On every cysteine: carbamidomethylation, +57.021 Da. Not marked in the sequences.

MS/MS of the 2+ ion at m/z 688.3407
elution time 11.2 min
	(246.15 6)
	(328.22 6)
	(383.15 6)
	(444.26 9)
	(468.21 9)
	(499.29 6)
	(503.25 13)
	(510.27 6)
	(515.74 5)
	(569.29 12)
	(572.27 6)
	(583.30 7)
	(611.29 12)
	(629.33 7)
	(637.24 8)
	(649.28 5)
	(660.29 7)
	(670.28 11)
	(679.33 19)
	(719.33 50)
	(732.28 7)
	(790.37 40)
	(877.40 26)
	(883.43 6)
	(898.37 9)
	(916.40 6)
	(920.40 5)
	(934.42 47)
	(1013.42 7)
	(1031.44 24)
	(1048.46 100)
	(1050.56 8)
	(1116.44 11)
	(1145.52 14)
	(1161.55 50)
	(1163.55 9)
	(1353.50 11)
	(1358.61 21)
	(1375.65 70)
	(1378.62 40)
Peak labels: {"1048.46": "y11", "719.33": "y7", "1161.55": "y12", "934.42": "y10", "790.37": "y8", "877.40": "y9", "1031.44": "y11-NH3", "679.33": "precursor-H2O++", "503.25": "y5", "569.29": "b6-NH3", "328.22": "b3", "916.40": "y10-H2O", "572.27": "y12-H2O++", "246.15": "y2"}
Putative peptide: TIINGSASEADAAR
How sure: 99%
PTMs: none; Monoisotopic mass: 1374.6739 Da; Explained intensity: 56%; Bonds covered: 8 of 13; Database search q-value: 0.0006; Termini: one end was not made by the enzyme; Stretches of unproven order: T1-I2, S8-E9, A10-A12, A13-R14

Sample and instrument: Proteins were subjected to digestion with trypsin. Spectra were acquired on timsTOF Pro.